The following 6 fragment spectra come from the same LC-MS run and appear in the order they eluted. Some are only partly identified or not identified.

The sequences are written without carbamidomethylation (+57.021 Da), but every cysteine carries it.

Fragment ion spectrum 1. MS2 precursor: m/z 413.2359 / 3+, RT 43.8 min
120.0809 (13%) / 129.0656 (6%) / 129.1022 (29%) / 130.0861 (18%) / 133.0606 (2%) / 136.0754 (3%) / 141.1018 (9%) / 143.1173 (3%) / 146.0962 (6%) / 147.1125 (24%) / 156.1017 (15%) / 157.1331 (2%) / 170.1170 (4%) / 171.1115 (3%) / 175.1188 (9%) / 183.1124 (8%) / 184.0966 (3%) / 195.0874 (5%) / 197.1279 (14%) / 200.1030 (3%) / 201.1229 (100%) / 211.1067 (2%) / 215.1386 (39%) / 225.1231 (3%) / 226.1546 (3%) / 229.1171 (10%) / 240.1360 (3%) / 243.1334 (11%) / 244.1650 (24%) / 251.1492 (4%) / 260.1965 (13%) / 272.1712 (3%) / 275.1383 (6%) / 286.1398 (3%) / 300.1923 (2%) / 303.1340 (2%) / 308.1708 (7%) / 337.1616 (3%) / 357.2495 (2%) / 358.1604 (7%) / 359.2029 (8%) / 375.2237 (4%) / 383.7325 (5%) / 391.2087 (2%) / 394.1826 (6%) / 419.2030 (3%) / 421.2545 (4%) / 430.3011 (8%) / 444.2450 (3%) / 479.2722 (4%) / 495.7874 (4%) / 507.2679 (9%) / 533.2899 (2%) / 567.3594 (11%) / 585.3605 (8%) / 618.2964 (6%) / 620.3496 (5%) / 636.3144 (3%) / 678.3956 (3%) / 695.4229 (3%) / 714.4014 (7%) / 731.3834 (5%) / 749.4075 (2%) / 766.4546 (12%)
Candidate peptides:
1) DIEIAQHGIIK isolated at M+1	99%
Marked peaks: y1-H2O 129.1022; y1-NH3 130.0861; int(GI-CO) 143.1173; y1 147.1125; int(GI) 171.1115; int(HG) 195.0874; int(AQ) 200.1030; a2 201.1229; b2-H2O 211.1067; int(IE-CO) 215.1386; int(IE-H2O) 225.1231; b2 229.1171; int(IE) 243.1334; y2 260.1965; int(HGI) 308.1708; int(AQH) 337.1616; b3 358.1604; y7(2+) 383.7325; int(AQHG) 394.1826; int(HGII) 421.2545; y4 430.3011; y9-H2O(2+) 495.7874; y5 567.3594; y6-NH3 678.3956; y6 695.4229; y7 766.4546

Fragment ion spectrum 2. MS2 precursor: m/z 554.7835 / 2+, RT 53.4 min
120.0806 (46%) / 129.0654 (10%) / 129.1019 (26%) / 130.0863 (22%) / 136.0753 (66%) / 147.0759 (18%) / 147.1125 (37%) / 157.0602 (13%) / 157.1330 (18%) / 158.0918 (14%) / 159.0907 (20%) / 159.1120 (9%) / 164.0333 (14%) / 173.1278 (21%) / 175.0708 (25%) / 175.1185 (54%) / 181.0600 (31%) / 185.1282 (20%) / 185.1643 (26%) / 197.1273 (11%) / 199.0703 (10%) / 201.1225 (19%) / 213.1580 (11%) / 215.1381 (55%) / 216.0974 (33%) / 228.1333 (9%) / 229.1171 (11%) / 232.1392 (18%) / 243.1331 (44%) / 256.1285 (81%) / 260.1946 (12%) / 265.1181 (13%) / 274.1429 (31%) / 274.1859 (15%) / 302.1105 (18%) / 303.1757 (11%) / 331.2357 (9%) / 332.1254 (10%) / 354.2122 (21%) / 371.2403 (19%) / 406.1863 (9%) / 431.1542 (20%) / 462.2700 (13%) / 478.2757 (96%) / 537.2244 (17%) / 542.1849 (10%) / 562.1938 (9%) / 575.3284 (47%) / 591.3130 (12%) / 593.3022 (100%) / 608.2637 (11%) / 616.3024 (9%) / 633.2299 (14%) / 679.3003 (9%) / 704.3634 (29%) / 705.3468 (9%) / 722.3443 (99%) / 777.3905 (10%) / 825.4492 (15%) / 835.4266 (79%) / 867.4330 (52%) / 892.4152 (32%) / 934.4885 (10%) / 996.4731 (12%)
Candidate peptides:
1) SSVLEN[Deamidated]FVGR	99%
Marked peaks: imm(F) 120.0806; a2 147.0759; b2-H2O 157.0602; y1-NH3 158.0918; b2 175.0708; y1 175.1185; int(VL-CO) 185.1643; int(VL) 213.1580; int(LE-CO) 215.1381; y2 232.1392; int(LE) 243.1331; b3-H2O 256.1285; y4 478.2757; y5 593.3022; y6 722.3443; y7 835.4266; y8 934.4885

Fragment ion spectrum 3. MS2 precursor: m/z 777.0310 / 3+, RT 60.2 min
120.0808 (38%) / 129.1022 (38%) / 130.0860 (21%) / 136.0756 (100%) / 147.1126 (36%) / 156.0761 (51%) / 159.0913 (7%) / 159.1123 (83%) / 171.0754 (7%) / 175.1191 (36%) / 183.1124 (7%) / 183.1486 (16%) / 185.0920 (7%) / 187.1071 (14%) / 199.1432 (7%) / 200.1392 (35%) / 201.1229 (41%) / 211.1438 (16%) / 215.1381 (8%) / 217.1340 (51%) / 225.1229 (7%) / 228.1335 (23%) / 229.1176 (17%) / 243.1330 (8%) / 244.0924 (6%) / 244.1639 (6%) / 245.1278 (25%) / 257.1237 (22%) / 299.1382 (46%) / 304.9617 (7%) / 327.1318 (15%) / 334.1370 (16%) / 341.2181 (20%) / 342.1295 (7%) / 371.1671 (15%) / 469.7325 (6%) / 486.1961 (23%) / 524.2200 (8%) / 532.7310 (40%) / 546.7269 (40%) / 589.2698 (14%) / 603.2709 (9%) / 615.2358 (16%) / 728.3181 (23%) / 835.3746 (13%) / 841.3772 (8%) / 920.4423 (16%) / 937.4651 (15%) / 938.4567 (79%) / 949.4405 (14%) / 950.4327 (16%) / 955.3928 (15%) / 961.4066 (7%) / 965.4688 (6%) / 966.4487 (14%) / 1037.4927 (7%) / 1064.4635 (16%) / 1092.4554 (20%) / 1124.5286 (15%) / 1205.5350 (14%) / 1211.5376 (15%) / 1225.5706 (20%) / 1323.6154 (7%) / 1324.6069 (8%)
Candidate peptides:
1) SVPFADGHTDNHLPLLEN[Deamidated]NTH	85%
2) something unlisted	15%
Marked peaks: imm(F) 120.0808; y1 156.0761; a2 159.1123; b2 187.1071; int(ADG) 244.0924; y2 257.1237; int(FAD) 334.1370; y3 371.1671; y8(2+) 469.7325; y4 486.1961; y5 615.2358; y6 728.3181; y8-H2O 920.4423; y8 938.4567

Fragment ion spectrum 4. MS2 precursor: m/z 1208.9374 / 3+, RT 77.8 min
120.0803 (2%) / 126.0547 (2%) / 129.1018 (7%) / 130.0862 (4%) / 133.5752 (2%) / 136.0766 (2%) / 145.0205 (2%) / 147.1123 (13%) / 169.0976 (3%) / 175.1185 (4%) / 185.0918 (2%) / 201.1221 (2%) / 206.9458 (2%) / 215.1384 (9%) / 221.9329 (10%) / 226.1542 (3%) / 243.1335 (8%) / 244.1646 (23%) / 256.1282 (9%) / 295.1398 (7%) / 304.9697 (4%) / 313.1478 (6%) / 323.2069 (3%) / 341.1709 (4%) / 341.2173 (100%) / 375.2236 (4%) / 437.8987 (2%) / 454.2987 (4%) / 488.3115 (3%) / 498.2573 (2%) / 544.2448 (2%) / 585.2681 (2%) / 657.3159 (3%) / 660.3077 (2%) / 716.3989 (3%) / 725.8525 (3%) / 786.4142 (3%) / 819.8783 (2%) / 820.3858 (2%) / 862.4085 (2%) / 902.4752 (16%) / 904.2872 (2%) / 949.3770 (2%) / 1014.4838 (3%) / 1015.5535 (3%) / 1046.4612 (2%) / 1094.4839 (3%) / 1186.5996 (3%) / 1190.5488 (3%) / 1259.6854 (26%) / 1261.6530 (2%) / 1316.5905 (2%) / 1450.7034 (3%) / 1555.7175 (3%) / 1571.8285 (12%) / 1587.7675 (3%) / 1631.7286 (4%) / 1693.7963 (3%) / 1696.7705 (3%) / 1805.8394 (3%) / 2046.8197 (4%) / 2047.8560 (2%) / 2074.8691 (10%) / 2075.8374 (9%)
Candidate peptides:
1) LEPASPSSSVHSEASLLSADSPSQPFIGEEVLEVK isolated at M+1	90%
Marked peaks: imm(F) 120.0803; y1-H2O 129.1018; y1-NH3 130.0862; y1 147.1123; a2 215.1384; b2 243.1335; int(PAS) 256.1282; int(PSQ-H2O) 295.1398; int(PSQ) 313.1478; y3 375.2236; y4 488.3115; b5 498.2573; y14(2+) 786.4142; y8 902.4752; y9 1015.5535; y11 1259.6854; y14 1571.8285

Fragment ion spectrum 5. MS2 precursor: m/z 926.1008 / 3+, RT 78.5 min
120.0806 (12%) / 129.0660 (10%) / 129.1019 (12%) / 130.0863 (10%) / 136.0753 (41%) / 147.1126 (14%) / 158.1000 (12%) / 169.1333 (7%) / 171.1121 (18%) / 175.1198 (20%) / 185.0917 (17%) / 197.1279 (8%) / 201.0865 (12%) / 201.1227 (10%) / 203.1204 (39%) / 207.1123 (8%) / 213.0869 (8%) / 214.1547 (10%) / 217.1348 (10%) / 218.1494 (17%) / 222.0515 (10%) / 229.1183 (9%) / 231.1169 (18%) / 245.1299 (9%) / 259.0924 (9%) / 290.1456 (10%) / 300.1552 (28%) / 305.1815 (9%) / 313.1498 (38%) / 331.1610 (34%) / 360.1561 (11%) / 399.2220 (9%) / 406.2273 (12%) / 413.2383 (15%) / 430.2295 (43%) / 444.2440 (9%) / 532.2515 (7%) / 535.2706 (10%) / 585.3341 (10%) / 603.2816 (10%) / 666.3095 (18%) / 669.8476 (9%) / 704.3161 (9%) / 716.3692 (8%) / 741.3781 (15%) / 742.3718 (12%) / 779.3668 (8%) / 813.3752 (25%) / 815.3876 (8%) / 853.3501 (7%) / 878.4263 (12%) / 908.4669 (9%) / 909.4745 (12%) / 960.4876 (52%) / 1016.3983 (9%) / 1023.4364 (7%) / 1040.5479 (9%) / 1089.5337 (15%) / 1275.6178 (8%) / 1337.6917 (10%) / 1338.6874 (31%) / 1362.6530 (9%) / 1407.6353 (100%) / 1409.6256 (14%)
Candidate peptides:
1) GSPCPSETEAPSLVSSVEPFLANQDR isolated at M+2	90%
Marked peaks: imm(F) 120.0806; y1 175.1198; y2 290.1456; y4 532.2515; y5 603.2816; y6 716.3692; y8 960.4876; b10 1016.3983; y9 1089.5337; y11 1275.6178; y12 1362.6530

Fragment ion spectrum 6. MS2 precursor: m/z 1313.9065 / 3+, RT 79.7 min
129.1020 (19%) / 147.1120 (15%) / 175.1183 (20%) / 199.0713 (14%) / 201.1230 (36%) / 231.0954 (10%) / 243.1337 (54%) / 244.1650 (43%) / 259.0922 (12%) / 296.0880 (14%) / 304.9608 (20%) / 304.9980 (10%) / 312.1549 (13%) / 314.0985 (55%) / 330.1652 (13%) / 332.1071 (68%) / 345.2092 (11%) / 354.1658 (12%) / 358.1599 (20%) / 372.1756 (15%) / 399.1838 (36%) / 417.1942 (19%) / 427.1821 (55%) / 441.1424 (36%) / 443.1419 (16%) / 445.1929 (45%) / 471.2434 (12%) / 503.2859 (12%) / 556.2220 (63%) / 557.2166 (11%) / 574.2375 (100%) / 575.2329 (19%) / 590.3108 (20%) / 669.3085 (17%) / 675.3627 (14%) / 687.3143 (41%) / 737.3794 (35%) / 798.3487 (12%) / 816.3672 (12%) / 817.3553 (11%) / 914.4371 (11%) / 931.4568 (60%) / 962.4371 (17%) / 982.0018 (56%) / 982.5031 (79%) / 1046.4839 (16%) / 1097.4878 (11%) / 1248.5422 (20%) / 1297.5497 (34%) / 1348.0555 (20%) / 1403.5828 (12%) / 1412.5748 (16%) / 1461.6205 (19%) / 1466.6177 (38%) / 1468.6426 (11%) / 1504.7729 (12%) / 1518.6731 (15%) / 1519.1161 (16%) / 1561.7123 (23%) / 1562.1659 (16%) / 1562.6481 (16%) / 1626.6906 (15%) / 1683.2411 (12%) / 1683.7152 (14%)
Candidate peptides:
1) ESDLEIESLVETFSYDN[Deamidated]EDKQSMSDDGHFSGTTPK isolated at M+1	75%
2) ESDLEIESLVETFSYDNEDKQ[Deamidated]SMSDDGHFSGTTPK isolated at M+1	15%
Marked peaks, taking the likeliest candidate: y1-H2O 129.1020; y1 147.1120; b2-H2O 199.0713; int(SL) 201.1230; int(ET) 231.0954; int(LE) 243.1337; y2 244.1650; int(IES-H2O) 312.1549; b3-H2O 314.0985; int(IES) 330.1652; b3 332.1071; y3 345.2092; int(EIE-H2O) 354.1658; int(DLE) 358.1599; int(EIE) 372.1756; a4 417.1942; b4-H2O 427.1821; b4 445.1929; int(DLEI) 471.2434; y5 503.2859; b5-H2O 556.2220; b5 574.2375; y6 590.3108; b6-H2O 669.3085; b6 687.3143; y7 737.3794; b7-H2O 798.3487; b7 816.3672; y9-NH3 914.4371; y9 931.4568; y10 1046.4839; y12 1248.5422; y23(2+) 1297.5497; y24(2+) 1348.0555; y25-H2O(2+) 1403.5828; y25(2+) 1412.5748; y14 1466.6177; y27(2+) 1518.6731; b14-H2O 1561.7123; y28(2+) 1562.1659; y29(2+) 1626.6906; y30(2+) 1683.2411

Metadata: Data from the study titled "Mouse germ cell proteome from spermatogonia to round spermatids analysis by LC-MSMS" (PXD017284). The sample was taken from Mus musculus. Proteomic profiling of mouse male germ cells isolated at nine sub-stages of spermatogenesis, from spermatogonia through meiosis to round spermatids. Each sample's peptides were split into five high-pH fractions and each fraction was analysed three times. Conditions of this sample: material: male germ cells; time: round spermatids; fraction: fraction 1. The peptides come from proteins digested with trypsin. Instrument used: Q Exactive HF. Fragmentation used: HCD.